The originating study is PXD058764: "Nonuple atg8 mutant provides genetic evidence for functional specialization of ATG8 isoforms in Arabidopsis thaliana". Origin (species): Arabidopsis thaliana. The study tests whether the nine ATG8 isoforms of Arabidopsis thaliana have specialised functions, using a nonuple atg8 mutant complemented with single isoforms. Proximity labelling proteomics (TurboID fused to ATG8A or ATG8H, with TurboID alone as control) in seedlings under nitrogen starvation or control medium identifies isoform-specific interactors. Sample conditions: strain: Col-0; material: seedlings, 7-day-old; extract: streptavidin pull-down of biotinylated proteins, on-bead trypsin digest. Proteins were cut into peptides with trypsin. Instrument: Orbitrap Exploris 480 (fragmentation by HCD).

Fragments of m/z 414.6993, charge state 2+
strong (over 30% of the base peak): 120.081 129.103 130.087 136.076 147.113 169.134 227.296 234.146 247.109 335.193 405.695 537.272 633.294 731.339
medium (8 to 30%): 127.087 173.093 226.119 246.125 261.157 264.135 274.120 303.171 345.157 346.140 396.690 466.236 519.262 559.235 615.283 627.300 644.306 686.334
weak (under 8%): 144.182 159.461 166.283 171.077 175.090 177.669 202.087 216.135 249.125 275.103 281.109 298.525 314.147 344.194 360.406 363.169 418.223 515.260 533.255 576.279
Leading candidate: QYAMTSK (0.99)
Modified residues: none
Formula: C35H57N9O12S
Precursor mass error: -0.8 ppm
Explained intensity: 43%
Bonds covered: 5 of 6
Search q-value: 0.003
Peak assignments: 129.10 y1-18, 130.09 y1-17, 136.08 Y immonium, 147.11 y1, 216.14 y2-18, 234.15 y2, 264.14 a2, 274.12 b2-18, 275.10 b2-17, 335.19 y3, 345.16 b3-18, 346.14 b3-17, 363.17 b3, 405.70 precursor-18(2+), 466.24 y4, 519.26 y5-18, 537.27 y5